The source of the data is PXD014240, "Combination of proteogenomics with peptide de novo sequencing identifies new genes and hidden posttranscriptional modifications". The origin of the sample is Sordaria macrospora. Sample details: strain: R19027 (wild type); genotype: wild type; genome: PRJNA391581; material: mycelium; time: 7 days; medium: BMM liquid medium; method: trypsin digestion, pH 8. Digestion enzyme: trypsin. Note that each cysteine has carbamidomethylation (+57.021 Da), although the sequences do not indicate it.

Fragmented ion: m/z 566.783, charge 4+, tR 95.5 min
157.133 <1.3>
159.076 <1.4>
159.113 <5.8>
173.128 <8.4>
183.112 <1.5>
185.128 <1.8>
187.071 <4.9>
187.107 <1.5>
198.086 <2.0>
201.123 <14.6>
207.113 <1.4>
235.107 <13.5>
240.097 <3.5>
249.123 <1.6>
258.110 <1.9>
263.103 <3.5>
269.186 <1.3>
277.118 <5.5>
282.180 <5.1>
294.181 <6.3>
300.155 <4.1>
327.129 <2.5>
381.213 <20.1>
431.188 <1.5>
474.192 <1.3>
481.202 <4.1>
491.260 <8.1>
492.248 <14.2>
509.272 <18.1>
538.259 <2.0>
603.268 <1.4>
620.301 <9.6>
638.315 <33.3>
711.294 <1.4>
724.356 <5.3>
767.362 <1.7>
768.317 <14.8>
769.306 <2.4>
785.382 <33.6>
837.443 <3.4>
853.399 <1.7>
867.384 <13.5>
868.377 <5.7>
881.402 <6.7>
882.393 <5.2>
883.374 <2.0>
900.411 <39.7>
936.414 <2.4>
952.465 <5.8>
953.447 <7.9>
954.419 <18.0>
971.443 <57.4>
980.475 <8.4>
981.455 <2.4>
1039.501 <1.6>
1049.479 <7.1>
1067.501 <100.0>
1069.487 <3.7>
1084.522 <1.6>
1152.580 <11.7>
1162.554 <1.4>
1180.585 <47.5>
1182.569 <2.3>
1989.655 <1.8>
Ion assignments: 1067.501 (b10), 971.443 (y8), 1180.585 (b11), 900.411 (y7), 785.382 (y6), 638.315 (y5), 381.213 (y3), 509.272 (y4), 954.419 (y8-NH3), 201.123 (b2), 492.248 (y4-NH3), 235.107 (int. SF), 620.301 (y5-H2O), 173.128 (a2), 491.260 (y4-H2O), 294.181 (y2), 952.465 (b9), 159.113 (int. SV-CO), 277.118 (int. FE), 724.356 (b7), 882.393 (y7-H2O), 282.180 (b3-H2O), 187.071 (int. AD), 300.155 (int. IAD), 481.202 (int. HIDD), 263.103 (int. DF), 240.097 (int. EQ-H2O), 837.443 (b8), 258.110 (int. EQ), 185.128 (int. IA), 1039.501 (a10), 1084.522 (y9), 249.123 (int. FE-CO), 183.112 (b2-H2O), 187.107 (int. SV), 207.113 (int. SF-CO), 159.076 (int. GT), 157.133 (int. IA-CO)
Call: ISVGTEHIDDIIADFEQSFK
Conf.: very high, 99%
Modified residues: none; Monoisotopic mass: 2263.1008 Da; Bond coverage: 13 of 19; From protein: O-acetylhomoserine aminocarboxypropyltransferase (SMACR_02379, A0A8S8ZSU4); Protein's organism: Sordaria macrospora; Precursor neutral mass: 2263.103 Da; Residues the ladder does not order: I1-S2, V3-H7, F19-K20